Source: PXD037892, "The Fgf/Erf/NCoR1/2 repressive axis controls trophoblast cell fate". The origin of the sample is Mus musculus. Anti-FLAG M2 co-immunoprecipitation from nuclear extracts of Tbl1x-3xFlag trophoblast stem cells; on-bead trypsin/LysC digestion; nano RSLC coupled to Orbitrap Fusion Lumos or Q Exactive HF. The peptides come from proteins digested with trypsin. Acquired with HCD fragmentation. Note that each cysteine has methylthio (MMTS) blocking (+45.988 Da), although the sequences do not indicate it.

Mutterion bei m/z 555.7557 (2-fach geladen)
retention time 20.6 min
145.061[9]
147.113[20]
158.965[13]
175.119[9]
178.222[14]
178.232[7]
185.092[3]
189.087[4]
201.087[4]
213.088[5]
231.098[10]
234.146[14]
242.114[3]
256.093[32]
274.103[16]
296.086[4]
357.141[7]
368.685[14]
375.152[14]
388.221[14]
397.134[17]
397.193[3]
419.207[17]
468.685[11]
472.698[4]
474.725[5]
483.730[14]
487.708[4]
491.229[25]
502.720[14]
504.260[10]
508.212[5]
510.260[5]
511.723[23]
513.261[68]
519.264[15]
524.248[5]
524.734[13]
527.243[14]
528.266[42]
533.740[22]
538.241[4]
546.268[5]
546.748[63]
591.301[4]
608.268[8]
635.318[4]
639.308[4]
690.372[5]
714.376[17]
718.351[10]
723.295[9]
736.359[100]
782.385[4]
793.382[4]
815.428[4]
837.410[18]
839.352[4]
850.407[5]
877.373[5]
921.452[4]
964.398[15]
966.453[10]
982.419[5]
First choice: no reliable match
Observed mass: 1109.497 Da